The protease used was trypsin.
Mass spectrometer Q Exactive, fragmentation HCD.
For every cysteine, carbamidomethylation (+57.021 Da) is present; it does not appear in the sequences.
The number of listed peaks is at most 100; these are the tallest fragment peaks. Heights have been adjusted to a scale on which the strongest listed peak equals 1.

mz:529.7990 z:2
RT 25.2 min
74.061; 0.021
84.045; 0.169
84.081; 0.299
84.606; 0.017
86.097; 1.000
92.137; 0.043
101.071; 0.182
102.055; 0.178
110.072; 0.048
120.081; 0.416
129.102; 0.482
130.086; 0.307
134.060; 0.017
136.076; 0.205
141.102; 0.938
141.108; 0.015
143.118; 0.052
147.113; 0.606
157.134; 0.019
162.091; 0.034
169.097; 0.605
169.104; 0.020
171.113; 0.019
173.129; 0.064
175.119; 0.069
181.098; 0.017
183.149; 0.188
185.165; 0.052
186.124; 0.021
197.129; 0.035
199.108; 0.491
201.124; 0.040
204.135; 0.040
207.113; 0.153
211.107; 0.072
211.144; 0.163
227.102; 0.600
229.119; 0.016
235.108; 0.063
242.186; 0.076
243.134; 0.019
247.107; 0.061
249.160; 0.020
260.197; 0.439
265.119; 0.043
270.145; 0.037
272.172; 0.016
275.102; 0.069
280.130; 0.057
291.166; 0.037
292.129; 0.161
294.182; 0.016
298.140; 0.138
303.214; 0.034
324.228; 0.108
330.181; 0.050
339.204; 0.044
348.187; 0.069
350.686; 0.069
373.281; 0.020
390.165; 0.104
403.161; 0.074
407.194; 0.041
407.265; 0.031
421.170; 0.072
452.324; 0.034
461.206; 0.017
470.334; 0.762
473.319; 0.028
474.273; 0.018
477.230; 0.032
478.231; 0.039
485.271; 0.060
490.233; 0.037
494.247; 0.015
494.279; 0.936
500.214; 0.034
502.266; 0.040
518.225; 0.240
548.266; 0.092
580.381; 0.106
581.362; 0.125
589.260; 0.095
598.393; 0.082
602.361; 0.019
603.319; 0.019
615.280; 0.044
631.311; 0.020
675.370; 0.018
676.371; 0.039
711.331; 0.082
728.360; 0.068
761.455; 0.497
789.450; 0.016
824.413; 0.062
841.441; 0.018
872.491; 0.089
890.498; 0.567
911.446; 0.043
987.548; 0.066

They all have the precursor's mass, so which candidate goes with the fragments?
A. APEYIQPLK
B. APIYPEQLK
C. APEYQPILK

Choice C (APEYQPILK). Count of matched b and y ions: 10 for A, 6 for B and 13 for C.

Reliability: 0.99
Fragment matches:
86.097	immonium L/I
141.102	a2
494.279	y8^2
470.334	y4
147.113	y1
169.097	b2
227.102	int(PE)
890.498	y7
761.455	y6
199.108	int(PE-CO)
129.102	y1-H2O
260.197	y2
130.086	y1-NH3
84.081	immonium K-NH3
518.225	int(PEYQ)
136.076	immonium Y
183.149	int(PI-CO)
101.071	immonium Q
102.055	immonium E
84.045	immonium E-H2O
211.144	int(PI)
292.129	int(YQ)
298.140	b3
581.362	y5-NH3
324.228	int(PIL)
390.165	int(PEY)
589.260	b5
872.491	y7-H2O
598.393	y5
242.186	y2-H2O
403.161	int(EYQ-H2O)
421.170	int(EYQ)
728.360	int(PEYQPI)
987.548	y8
485.271	y8-H2O^2
280.130	b3-H2O
339.204	int(QPI)
615.280	int(PEYQP)
502.266	int(YQPI)
270.145	a3
452.324	y4-H2O
373.281	y3
461.206	b4